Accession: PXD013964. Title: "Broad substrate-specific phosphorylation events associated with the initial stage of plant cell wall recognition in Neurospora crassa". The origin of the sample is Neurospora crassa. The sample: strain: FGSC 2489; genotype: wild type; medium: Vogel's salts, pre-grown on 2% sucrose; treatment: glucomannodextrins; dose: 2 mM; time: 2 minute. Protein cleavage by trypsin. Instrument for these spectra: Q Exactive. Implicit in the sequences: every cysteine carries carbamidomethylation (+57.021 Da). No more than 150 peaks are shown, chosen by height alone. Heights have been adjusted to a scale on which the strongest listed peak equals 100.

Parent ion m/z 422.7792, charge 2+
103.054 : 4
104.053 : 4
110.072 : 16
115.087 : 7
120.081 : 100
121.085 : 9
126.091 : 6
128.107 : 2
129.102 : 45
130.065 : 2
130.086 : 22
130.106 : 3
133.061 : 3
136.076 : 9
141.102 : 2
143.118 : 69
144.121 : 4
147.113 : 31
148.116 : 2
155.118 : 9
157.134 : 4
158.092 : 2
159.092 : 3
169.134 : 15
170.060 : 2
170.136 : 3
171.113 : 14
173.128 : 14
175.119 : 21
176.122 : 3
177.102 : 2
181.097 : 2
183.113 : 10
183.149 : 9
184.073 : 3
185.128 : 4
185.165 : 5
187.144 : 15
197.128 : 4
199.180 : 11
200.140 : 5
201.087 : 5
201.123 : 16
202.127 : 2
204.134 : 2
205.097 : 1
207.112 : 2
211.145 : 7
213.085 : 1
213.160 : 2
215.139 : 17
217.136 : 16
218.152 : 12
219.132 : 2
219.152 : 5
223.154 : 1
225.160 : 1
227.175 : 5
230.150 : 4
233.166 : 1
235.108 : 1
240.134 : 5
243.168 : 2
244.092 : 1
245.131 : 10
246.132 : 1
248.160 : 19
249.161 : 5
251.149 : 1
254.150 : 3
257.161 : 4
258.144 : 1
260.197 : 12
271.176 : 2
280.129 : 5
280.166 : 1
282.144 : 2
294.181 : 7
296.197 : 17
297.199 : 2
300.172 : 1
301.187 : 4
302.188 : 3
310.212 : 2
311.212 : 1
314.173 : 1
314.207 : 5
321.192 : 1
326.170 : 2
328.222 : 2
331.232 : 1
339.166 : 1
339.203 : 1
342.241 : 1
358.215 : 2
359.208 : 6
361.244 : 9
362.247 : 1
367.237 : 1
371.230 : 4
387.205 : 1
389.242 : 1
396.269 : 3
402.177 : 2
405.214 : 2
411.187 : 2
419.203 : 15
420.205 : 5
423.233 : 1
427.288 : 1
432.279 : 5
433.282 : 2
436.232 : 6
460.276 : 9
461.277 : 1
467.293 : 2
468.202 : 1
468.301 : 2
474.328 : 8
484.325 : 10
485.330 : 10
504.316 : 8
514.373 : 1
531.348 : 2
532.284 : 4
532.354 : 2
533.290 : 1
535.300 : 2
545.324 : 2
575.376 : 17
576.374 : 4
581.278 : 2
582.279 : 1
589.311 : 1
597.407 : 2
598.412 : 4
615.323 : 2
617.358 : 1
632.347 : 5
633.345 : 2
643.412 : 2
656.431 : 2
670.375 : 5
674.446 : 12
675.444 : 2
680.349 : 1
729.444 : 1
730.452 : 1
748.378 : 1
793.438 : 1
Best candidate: GLVTLLTK - 0.99
Modified residues: none | Theoretical neutral mass: 843.5430 Da | Precursor mass error: +1.1 ppm | Share of listed intensity explained: 33% | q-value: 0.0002 | Taxon: Neurospora crassa | Neutral mass: 843.544 Da
Annotation:
129.102: y1-H2O
130.086: y1-NH3
130.106: y1-H2O 13C
143.118: a2
144.121: a2 13C
147.113: y1
148.116: y1 13C
171.113: b2
230.150: y2-H2O
248.160: y2
249.161: y2 13C
296.197: internal-LVT-H2O
297.199: internal-LVT-H2O 13C
310.212: internal-TLL-H2O
311.212: internal-TLL-H2O 13C
314.207: internal-LVT
328.222: internal-TLL
361.244: y3
362.247: y3 13C
371.230: b4
474.328: y4
575.376: y5
576.374: y5 13C
656.431: y6-H2O
674.446: y6
675.444: y6 13C